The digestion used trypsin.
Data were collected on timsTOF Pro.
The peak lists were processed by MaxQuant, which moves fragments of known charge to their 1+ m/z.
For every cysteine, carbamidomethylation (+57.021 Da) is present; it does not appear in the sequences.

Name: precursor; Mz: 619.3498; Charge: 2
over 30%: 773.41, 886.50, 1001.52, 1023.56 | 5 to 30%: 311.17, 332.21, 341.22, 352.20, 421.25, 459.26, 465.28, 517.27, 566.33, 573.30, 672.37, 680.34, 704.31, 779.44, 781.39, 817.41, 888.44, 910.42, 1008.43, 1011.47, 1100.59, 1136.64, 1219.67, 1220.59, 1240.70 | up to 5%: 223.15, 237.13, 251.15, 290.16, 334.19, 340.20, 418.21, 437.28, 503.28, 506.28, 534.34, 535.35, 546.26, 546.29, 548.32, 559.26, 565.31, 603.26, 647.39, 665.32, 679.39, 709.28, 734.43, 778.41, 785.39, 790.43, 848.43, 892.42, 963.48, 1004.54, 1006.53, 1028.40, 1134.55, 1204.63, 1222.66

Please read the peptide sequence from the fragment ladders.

The precursor at m/z 619.3498, charge 2+, has a neutral mass of 1236.685 Da.

For the y series, read from the C-terminus and start from water plus a proton (19.018):
y? 459.26: +440.24 = a gap (residues unknown)
y? 573.30: +114.04 = N
y? 672.37: +99.07 = V
y? 773.41: +101.04 = T
y? 886.50: +113.09 = L/I
y? 1023.56: +137.06 = H
y? 1136.64: +113.08 = L/I
Last y -> MH+ (whole peptide): 101.05 = T

b ions, from the N-terminus, starting at a proton (1.007):
b? 352.20: +351.19 = a gap (residues unknown)
b? 465.28: +113.08 = L/I
b? 566.33: +101.05 = T
b? 779.44: +213.11 = a gap that fits G + R, or N + V (order open)
b? 1004.54: +225.10 = a gap that fits P + Q (order open)
Whole peptide (MH+, less water) minus the last b ion: 215.14 = a gap that fits K + S (order open)

Partial sequence: TLHLTVN[225.10][215.14]. L = Leu or Ile.

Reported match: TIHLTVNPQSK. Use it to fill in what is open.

225.10: PQ, 225.111 by calculation
215.14: SK, 215.127 by calculation
The whole peptide comes to 1236.683 Da, against 1236.685 measured.

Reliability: 0.99
Assignments:
ion	m/z
y_9	1023.56
y_7	773.41
y_8	886.50
b_3	352.20
y_4	459.26
b_7	779.44
b_4	465.28
y_6	672.37
y_10	1136.64
b_5	566.33
y_5	573.30
internal VNP	311.17
b_5-18	548.32
b_9	1004.54
y_9-17	1006.53
b_6-18	647.39
b_3-18	334.19
b_10^2	546.29
y_9-18^2	503.28